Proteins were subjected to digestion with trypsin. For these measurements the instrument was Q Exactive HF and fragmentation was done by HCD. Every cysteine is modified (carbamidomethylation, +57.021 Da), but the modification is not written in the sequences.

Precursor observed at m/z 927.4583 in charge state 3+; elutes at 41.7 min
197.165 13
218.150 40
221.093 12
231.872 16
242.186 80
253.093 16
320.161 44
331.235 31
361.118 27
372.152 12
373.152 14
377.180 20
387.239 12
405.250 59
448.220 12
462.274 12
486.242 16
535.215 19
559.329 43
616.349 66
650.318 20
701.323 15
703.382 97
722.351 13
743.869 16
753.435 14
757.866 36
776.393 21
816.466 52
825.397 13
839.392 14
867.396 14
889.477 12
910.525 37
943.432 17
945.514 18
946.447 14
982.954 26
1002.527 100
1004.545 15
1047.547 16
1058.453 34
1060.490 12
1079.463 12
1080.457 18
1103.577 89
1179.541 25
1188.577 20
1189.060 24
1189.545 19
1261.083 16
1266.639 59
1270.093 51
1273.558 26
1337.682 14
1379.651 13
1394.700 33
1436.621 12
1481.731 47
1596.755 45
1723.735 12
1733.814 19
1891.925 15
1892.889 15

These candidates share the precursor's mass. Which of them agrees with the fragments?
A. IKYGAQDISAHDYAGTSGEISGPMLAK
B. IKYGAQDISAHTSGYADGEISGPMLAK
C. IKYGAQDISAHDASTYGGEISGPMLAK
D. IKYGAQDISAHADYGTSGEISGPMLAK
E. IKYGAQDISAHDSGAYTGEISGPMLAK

Best fit: E
b and y ion matches: 24 for A, 22 for B, 24 for C, 22 for D and 28 for E.

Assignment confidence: 0.99
Fragment annotation: 1002.53 = y(10) | 703.38 = y(7) | 1103.58 = y(11) | 242.19 = b(2) | 616.35 = y(6) | 1266.64 = y(12) | 405.25 = b(3) | 816.47 = y(8) | 1270.09 = y(25)(2+) | 1481.73 = y(15) | 1596.76 = y(16) | 559.33 = y(5) | 218.15 = y(2) | 757.87 = b(15)(2+) | 1394.70 = y(14) | 331.24 = y(3) | 982.95 = b(19)(2+) | 776.39 = b(7) | 650.32 = b(12)(2+) | 1733.81 = y(17) | 945.51 = y(9) | 1261.08 = y(25)-18(2+) | 253.09 = int. HD | 1047.55 = b(10) | 839.39 = b(16)(2+) | 373.15 = int. SGPM | 946.45 = y(19)(2+) | 1337.68 = y(13) | 722.35 = b(14)(2+) | 372.15 = int. GAQD | 387.24 = b(3)-18 | 462.27 = b(4) | 221.09 = int. YG | 889.48 = b(8)